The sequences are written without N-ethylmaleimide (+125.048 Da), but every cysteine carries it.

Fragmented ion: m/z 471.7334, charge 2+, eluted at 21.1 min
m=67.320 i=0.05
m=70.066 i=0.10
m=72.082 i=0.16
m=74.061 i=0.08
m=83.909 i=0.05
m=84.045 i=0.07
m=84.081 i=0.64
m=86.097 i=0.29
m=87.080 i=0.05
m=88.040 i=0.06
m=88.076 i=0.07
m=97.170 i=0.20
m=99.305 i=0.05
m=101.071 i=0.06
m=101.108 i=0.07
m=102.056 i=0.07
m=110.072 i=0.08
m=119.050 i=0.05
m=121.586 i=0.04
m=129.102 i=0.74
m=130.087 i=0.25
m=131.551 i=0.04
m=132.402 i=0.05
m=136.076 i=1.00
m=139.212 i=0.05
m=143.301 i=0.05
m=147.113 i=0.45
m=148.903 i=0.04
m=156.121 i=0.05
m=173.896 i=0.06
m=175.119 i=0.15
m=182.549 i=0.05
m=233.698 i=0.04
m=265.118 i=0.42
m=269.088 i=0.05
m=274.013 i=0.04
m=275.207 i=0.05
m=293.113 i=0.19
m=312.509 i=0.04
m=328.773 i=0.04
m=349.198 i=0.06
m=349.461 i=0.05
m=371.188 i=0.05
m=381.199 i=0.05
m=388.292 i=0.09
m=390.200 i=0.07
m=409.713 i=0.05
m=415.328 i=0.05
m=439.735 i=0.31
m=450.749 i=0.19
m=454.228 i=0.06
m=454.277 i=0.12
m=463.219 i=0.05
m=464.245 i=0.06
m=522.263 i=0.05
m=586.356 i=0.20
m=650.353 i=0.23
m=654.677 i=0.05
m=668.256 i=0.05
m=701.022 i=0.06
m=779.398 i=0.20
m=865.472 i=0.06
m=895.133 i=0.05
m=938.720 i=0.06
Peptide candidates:
* YEM[Oxidation]DLKK, 0.99
Calculated monoisotopic mass: 941.4528 Da; Precursor error: -0.6 ppm; Explained intensity: 66%; Backbone bonds with an ion: 5 of 6; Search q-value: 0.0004; Protein's organism: Drosophila melanogaster; Neutral mass: 941.452 Da; Order not shown by the fragments: M3-D4
Annotated peaks:
84.045	Imm-E-H2O
84.081	Imm-K-NH3
86.097	Imm-L/I
88.040	Imm-D
101.108	Imm-K
102.056	Imm-E
129.102	y1-H2O
130.087	y1-NH3
136.076	Imm-Y
147.113	y1
265.118	a2
275.207	y2
293.113	b2
381.199	y6-H2O^2
388.292	y3
390.200	y6^2
439.735	precursor-CH4SO^2
463.219	precursor-NH3^2
586.356	y5-CH4SO
650.353	y5
668.256	b5
779.398	y6

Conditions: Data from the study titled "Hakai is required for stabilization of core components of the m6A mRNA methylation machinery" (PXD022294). The sample under study is from Drosophila melanogaster. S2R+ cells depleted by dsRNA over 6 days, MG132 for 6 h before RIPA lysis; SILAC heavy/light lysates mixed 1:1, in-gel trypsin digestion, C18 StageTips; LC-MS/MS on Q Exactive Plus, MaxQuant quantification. Conditions of this sample: strain: S2R+; material: cells; genotype: control knockdown (lacZ dsRNA). Digested with trypsin. Setup: Q Exactive Plus, HCD.